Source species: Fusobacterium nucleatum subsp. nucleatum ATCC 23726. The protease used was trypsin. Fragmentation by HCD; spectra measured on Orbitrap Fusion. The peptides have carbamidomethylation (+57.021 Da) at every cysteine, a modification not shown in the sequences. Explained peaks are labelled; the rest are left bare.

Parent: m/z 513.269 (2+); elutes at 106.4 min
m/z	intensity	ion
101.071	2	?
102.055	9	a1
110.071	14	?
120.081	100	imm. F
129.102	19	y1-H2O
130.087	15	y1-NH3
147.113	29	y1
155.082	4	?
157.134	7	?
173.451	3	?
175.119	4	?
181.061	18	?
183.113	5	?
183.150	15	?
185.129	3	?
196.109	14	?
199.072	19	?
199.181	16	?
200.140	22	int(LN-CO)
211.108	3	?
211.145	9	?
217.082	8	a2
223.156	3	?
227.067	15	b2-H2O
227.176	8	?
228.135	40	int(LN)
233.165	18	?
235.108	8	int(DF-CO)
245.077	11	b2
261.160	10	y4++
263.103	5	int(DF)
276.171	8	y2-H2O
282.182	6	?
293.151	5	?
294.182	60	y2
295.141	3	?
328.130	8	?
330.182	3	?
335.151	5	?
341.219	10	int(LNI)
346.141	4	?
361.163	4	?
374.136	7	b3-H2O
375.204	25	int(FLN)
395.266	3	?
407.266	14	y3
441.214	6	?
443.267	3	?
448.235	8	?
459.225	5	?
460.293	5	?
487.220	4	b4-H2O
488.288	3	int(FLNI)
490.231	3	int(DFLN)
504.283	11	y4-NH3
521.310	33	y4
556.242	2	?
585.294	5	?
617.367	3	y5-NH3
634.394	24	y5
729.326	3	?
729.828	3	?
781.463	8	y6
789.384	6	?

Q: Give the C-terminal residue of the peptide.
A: K, that is, lysine.

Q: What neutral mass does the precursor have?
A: By the relation M = (m/z − 1.00728) × 2, M is 1024.523 Da.

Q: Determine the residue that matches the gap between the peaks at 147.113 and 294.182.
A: Taking the difference yields 147.069, in agreement with phenylalanine (F), residue mass 147.068.

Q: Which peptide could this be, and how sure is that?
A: EDFLNIFK
Confidence: almost certain